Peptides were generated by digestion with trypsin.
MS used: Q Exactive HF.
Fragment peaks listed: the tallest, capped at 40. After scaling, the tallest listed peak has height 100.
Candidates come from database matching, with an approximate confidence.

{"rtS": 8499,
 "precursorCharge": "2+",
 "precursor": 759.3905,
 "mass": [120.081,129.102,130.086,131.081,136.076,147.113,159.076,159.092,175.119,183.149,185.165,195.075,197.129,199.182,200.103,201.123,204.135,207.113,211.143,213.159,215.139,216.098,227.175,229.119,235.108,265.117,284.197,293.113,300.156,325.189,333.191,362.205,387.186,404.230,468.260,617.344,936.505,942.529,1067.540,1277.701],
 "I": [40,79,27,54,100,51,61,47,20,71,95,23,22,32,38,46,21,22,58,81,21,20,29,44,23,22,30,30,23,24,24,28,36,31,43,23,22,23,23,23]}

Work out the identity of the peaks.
{"y1-H2O": 129.102, "y1-NH3": 130.086, "a2": 131.081, "y1": 147.113, "b2": 159.076, "W immonium": 159.092, "AID internal": 300.156, "y2": 333.191, "b4": 387.186, "y3": 404.230, "y5": 617.344}

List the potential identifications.
SAIDISWQNVAWK (99%)

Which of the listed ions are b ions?
b2 and b4.

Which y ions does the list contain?
y1, y2, y3 and y5.